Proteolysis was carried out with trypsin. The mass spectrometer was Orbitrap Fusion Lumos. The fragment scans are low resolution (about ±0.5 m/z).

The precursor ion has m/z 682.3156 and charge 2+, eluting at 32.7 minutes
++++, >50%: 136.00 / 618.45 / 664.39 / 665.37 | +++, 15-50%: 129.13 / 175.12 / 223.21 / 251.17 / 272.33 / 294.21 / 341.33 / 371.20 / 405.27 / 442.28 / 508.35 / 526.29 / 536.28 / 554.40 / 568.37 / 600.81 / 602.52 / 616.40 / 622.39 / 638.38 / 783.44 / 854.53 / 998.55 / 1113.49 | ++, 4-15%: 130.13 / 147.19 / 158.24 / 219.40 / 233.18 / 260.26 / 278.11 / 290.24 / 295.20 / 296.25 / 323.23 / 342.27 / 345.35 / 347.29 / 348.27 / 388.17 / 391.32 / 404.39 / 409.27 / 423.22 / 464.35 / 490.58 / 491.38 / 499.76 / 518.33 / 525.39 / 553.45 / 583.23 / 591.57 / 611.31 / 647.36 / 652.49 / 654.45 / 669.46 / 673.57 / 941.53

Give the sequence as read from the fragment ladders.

The neutral mass calculated from the precursor m/z 682.3156 and charge 2+ is 1362.617 Da.

We read the y series from the C-terminus, starting from water plus a proton (19.018):
y1 147.19: +128.17 = K/Q
y2 341.33: +194.14 = H(+57.02)
y3 442.28: +100.95 = T
y5 669.46: +227.18 = a gap consistent with A + R, or K/Q + V, or L/I + N
y6 783.44: +113.98 = N
y7 854.53: +71.09 = A
y8 941.53: +87.00 = S
y9 998.55: +57.02 = G
y10 1113.49: +114.94 = D
MH+ exceeds the last y ion by 250.13, corresponding to a gap consistent with H + L/I, or S + Y

The b ladder begins at 1.007 (a proton) and is read from the N-terminus:
b2 251.17: +250.16 = a gap consistent with H + L/I, or S + Y
b4 423.22: +172.05 = a gap consistent with A + T, or D + G

So far the sequence reads (250.16 Da)DGSAN(227.18 Da)TH(cam)(K/Q), with masses in place of the unread parts.

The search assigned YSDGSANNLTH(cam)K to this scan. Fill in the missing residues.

YS weighs 250.095, for the gap of 250.16.
NL weighs 227.127, for the gap of 227.18.
Its calculated mass is 1362.616 Da, and the precursor gives 1362.617.

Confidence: 90%
Labelled peaks: 129.13 is y1-H2O, 147.19 is y1, 223.21 is a2, 233.18 is b2-H2O, 251.17 is b2, 323.23 is y2-H2O, 341.33 is y2, 405.27 is b4-H2O, 423.22 is b4, 442.28 is y3, 499.76 is y9++, 669.46 is y5, 673.57 is precursor-H2O++, 783.44 is y6, 854.53 is y7, 941.53 is y8, 998.55 is y9, 1113.49 is y10